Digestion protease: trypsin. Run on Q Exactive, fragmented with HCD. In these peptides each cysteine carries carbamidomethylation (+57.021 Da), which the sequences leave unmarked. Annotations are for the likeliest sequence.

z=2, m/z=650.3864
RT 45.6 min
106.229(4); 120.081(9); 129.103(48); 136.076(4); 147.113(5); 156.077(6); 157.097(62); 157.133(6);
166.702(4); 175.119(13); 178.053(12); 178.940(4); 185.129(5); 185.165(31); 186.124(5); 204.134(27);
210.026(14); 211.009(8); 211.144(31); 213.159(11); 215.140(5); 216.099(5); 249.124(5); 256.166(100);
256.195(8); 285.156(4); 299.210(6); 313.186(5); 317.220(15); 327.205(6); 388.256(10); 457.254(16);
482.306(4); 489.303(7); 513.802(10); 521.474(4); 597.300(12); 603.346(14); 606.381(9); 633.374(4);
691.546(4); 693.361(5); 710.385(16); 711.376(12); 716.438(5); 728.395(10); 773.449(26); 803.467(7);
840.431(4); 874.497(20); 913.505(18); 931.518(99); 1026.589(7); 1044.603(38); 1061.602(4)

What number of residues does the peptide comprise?
14 residues.

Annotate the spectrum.
256.17 b3, 931.52 y10, 157.10 b2, 129.10 a2, 1044.60 y11, 185.17 internal VI-28, 204.13 y2, 773.45 y8, 874.50 y9, 913.51 y10-18, 457.25 y10-18^2, 317.22 y3, 603.35 y6, 213.16 internal VI, 388.26 y4, 513.80 y11-18^2, 489.30 y5, 1026.59 y11-18, 157.13 internal AI-28, 299.21 y3-18, 186.12 y2-18, 185.13 internal AI, 716.44 y7, 216.10 internal NT, 147.11 y1, 285.16 internal GLN

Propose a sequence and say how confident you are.
GVVIGTGLNTAIGK - secure, 99%